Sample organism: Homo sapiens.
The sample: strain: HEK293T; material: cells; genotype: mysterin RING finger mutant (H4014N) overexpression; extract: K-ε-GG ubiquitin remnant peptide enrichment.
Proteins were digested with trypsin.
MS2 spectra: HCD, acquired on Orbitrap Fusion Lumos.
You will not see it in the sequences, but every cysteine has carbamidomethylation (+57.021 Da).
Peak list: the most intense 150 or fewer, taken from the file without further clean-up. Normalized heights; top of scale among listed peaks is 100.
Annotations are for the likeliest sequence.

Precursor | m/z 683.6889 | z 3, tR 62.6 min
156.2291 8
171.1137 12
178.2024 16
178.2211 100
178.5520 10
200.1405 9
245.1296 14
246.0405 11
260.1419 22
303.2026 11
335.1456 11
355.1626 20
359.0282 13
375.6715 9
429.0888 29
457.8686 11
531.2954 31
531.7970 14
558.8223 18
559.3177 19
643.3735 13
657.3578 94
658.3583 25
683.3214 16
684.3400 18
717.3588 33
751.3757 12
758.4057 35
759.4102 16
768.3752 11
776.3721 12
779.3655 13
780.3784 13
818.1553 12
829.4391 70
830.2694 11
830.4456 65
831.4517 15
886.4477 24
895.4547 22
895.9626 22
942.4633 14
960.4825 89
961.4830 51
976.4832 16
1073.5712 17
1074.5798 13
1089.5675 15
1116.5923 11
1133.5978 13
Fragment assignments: 303.2026 [y3] | 657.3578 [y6] | 758.4057 [y7] | 829.4391 [y8] | 960.4825 [y9] | 1073.5712 [y10] | 895.4547 [y15++] | 260.1419 [b2] | 976.4832 [b7] | 1089.5675 [b8] | 942.4633 [y9-H2O] | 886.4477 [y15-H2O++] | 245.1296 [internal PF] | 355.1626 [internal PEQ] | 717.3588 [internal PFTEK[GG]] | 658.3583 [y6 isotope] | 759.4102 [y7 isotope] | 830.4456 [y8 isotope] | 831.4517 [y8 2nd isotope] | 895.9626 [y15++ isotope] | 961.4830 [y9 isotope] | 1074.5798 [y10 isotope]
Match: KMPFTEK[GG]IMATPEQVGK
Confidence: fairly confident, 90%
Modified residues: a diglycine remnant of ubiquitin on K7
Explained intensity: 60%
Bond coverage: 7 of 16
Source protein: X-ray repair cross-complementing protein 6 (XRCC6, P12956)
Protein positions: 445-461
Neutral mass: 2048.045 Da
Residues whose order the peaks leave open: K1-M2, P3-K7, P12-Q14, V15-K17